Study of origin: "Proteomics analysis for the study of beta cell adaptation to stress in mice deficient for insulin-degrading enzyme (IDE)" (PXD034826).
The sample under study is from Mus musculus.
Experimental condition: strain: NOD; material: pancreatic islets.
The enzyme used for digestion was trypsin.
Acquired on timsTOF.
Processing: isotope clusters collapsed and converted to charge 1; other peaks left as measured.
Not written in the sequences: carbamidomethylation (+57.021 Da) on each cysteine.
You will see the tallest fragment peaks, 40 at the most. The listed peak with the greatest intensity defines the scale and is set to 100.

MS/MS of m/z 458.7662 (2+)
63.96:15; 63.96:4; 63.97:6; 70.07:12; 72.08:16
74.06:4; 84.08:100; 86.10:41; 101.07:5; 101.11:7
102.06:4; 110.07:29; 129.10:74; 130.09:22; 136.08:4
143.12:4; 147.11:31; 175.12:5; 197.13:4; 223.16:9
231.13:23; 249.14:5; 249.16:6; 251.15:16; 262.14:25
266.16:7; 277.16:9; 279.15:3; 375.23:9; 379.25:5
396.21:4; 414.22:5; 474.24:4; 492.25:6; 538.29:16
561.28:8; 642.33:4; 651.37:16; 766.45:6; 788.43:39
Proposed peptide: KHIYIDK - 0.99
Protein: Succinate--CoA ligase [ADP/GDP-forming] subunit alpha, mitochondrial (Suclg1, Q9WUM5) | Organism: Mus musculus | Order not shown by the fragments: none
Peak assignments: 84.08 Imm-K-NH3 | 129.10 y1-H2O | 86.10 Imm-L/I | 788.43 y6 | 147.11 y1 | 110.07 Imm-H | 262.14 y2 | 130.09 y1-NH3 | 538.29 y4 | 251.15 internal HI | 651.37 y5 | 223.16 internal HI-CO | 375.23 y3 | 277.16 internal IY | 101.11 a1 | 266.16 b2 | 249.16 internal IY-CO | 414.22 internal HIY | 249.14 b2-NH3 | 379.25 b3 | 136.08 Imm-Y